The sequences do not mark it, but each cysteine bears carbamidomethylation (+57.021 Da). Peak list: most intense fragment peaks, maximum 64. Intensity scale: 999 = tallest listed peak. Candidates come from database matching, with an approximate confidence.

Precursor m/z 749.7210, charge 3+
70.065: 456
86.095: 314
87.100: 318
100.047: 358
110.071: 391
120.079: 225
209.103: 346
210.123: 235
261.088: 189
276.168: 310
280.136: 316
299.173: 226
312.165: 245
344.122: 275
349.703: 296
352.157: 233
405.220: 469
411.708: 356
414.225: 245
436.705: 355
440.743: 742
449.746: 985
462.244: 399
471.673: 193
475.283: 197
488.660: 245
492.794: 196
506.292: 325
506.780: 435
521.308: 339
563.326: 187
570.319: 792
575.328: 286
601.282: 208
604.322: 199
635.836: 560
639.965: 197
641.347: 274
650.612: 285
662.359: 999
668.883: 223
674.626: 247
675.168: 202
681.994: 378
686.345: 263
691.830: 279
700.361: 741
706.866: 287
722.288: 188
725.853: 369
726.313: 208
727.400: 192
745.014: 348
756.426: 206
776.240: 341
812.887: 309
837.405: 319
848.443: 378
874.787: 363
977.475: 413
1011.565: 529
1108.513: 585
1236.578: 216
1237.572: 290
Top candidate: AHAVHPITALQMEWSLWTR
Confidence: 0.99
Competing matches: none
Matched intensity: 51%; Source protein: Putative aldo-keto reductase 1 (L484_024588, W9RQW4); Location: 172-190; Neutral mass: 2246.141 Da
Peak assignments:
662.359,y(5)
449.746,b(9)^2
570.319,b(11)^2
440.743,b(9)-H2O^2
700.361,b(13)^2
1108.513,y(8)
635.836,b(12)^2
1011.565,b(10)
405.220,b(8)-H2O^2
70.065,imm. P
977.475,y(7)
462.244,y(3)
110.071,imm. H
848.443,y(6)
209.103,b(2)
506.292,b(10)^2
280.136,b(3)
86.095,imm. L/I
276.168,y(2)
1237.572,y(9) iso1
575.328,y(4)
414.225,b(8)^2
1236.578,y(9)
261.088,internal ME

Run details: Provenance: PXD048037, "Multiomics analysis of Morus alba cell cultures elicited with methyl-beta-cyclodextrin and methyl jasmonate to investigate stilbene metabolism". The sample was sourced from Morus alba. Morus alba cell suspension cultures were elicited with methyl-beta-cyclodextrin plus methyl jasmonate to study stilbene biosynthesis. Elicited and control cultures were sampled over a time course, and label-free proteomics was run at 24, 48 and 72 hours alongside RNA-seq used to reannotate the genome. Sample details: material: suspension culture cells; extract: total protein, phenol extraction, tryptic digest. Proteolytic enzyme: trypsin. Instrument: 6550 iFunnel Q-TOF LC/MS; fragmentation: CID.